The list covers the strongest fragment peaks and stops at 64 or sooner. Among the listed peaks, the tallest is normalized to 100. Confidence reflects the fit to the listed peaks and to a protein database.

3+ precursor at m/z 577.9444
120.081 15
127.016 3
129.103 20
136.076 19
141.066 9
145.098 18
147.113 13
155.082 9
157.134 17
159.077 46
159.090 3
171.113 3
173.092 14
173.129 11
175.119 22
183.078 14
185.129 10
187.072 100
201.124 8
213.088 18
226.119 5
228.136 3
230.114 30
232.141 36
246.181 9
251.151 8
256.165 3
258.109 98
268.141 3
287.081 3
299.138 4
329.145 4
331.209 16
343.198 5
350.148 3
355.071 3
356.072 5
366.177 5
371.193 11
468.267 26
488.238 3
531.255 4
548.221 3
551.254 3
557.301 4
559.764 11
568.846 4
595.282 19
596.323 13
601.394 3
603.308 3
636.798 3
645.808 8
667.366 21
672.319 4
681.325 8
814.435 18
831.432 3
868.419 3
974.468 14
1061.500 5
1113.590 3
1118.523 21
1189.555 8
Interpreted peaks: 120.081 immonium F, 145.098 int(AT-CO), 155.082 int(AT-H2O), 157.134 int(AI-CO), 159.077 a2, 173.092 int(AT), 175.119 y1, 185.129 int(AI), 187.072 b2, 230.114 a3, 232.141 y2, 256.165 int(AAI), 258.109 b3, 331.209 y3, 343.198 a4, 371.193 b4, 468.267 y4, 531.255 y9(2+), 551.254 y10-NH3(2+), 559.764 y10(2+), 595.282 y11(2+), 596.323 y5, 636.798 y12-H2O(2+), 645.808 y12(2+), 667.366 y6, 672.319 y13-H2O(2+), 681.325 y13(2+), 814.435 y7, 974.468 y8, 1061.500 y9, 1118.523 y10, 1189.555 y11
Suggested sequence: DAAIATAGSC[+57.0215]FAQHVGR
Reliability: 99%
Could also be: none found
Mods: carbamidomethylation on C10; Calculated monoisotopic mass: 1730.8159 Da; Mass error: -2.6 ppm; Matched intensity: 76%; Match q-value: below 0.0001; Precursor neutral mass: 1730.811 Da; Order not shown by the fragments: D1-A2

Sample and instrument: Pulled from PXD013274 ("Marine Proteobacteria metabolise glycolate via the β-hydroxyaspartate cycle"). Taxon: Paracoccus denitrificans PD1222. Sample conditions: strain: PD1222; material: cells; time: mid-exponential phase; extract: SDS lysate, tryptic peptides (SP3). Digestion protease: trypsin. What were the spectra measured on? Q Exactive.